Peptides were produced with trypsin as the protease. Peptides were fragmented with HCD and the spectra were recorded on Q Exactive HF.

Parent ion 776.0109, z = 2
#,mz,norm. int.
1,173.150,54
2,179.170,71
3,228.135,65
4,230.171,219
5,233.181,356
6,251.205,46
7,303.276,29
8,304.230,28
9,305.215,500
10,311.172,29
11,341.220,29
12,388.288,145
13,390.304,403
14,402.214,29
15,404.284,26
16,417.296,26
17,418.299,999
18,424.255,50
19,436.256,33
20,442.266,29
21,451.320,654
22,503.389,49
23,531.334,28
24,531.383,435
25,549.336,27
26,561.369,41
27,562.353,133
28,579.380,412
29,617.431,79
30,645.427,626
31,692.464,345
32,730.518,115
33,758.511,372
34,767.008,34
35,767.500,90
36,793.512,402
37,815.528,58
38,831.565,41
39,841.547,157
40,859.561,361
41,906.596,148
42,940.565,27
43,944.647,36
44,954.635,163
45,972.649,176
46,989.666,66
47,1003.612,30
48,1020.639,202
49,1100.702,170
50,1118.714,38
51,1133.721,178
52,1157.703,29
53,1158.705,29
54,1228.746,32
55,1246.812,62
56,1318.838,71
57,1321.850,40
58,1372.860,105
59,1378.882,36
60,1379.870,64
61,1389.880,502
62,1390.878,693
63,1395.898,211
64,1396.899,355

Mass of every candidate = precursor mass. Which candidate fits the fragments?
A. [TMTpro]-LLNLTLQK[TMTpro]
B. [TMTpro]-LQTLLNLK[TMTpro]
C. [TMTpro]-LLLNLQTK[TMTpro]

[TMTpro]-LLNLTLQK[TMTpro], choice A.

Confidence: near certain, 99%
Annotation: y1 = 451.32; y2 = 579.38; y3 = 692.46; y4 = 793.51; y5 = 906.60; y6 = 1020.64; y7 = 1133.72; b1 = 418.30; b2 = 531.38; b3 = 645.43; b4 = 758.51; b5 = 859.56; b6 = 972.65; b7 = 1100.70; y2-H2O = 561.37; y2-NH3 = 562.35; y6-NH3 = 1003.61; b5-H2O = 841.55; b6-H2O = 954.64; a1 = 390.30; a2 = 503.39; a3 = 617.43; a4 = 730.52; a5 = 831.57; a6 = 944.65; prec-H2O^2 = 767.01; prec-NH3^2 = 767.50; LN internal = 228.14; LNL internal = 341.22; LNLT internal = 442.27; cleaved tag = 305.22